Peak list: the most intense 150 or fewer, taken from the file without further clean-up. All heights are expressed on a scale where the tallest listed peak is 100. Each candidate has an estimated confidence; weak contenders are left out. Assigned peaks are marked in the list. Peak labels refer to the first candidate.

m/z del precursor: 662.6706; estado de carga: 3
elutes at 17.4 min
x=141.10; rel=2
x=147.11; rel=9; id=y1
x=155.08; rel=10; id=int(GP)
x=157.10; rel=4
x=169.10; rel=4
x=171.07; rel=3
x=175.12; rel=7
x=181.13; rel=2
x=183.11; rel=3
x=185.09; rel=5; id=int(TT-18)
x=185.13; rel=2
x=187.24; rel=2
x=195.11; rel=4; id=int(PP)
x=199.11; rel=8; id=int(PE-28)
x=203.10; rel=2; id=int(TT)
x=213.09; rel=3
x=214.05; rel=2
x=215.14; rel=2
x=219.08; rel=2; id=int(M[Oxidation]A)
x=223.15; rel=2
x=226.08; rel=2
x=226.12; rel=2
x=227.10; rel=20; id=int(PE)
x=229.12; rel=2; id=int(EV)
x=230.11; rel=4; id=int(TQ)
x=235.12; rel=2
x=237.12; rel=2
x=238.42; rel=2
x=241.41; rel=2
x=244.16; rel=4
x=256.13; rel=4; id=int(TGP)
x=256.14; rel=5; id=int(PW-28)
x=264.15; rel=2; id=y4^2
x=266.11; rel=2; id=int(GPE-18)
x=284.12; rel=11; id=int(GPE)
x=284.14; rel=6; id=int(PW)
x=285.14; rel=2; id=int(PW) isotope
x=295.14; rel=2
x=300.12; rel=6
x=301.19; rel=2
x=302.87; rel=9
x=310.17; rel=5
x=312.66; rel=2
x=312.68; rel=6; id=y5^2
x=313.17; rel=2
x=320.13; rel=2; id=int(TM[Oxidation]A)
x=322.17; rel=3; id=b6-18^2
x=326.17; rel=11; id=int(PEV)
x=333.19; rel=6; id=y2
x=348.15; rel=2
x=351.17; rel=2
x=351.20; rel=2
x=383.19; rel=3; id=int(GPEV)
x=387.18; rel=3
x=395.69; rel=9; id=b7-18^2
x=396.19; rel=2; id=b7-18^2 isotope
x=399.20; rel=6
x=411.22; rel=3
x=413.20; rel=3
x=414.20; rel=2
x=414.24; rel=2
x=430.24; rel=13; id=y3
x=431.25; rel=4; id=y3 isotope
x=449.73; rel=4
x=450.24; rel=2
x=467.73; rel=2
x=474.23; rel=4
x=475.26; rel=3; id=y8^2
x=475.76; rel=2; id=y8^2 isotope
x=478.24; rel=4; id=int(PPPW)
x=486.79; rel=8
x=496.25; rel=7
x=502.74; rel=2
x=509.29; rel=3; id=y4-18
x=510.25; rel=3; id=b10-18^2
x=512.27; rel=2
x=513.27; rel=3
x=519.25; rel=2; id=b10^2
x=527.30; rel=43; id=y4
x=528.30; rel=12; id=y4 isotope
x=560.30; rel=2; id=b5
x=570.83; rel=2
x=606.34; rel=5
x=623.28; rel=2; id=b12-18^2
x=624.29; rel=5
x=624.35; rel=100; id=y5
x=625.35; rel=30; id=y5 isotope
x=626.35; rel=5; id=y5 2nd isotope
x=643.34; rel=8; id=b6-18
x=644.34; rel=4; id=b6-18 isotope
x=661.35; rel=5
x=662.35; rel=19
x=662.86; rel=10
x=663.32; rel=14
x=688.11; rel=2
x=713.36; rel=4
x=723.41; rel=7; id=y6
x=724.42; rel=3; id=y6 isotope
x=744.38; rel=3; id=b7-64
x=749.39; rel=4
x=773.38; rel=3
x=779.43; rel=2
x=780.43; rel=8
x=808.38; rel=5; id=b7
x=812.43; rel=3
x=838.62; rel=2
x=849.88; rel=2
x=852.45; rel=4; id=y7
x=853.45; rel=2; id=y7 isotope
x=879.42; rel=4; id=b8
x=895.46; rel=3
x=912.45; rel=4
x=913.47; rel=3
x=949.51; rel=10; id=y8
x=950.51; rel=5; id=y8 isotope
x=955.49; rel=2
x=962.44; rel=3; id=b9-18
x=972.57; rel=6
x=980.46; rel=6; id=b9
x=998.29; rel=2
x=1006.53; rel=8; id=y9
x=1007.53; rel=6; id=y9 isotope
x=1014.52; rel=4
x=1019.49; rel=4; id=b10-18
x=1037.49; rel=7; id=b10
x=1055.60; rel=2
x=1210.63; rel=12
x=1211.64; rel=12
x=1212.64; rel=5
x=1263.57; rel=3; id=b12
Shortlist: {"KTQTTTM[Oxidation]ATGPEVPPPWK": 0.99}
Chemical formula: C88H140N22O28S
Bond coverage: 12 of 17
Protein: Titin (Ttn, A2ASS6)
Protein positions: 328-345
Species: Mus musculus
Order not fixed by the main ion series: K1-T5, T6-M7

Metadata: The origin of the sample is Mus musculus. Recorded for this sample: genotype: wild type; treatment: anti-DBT antibody pull-down. Digest: trypsin. The peptide ions were fragmented by HCD; the mass spectrometer was Q Exactive.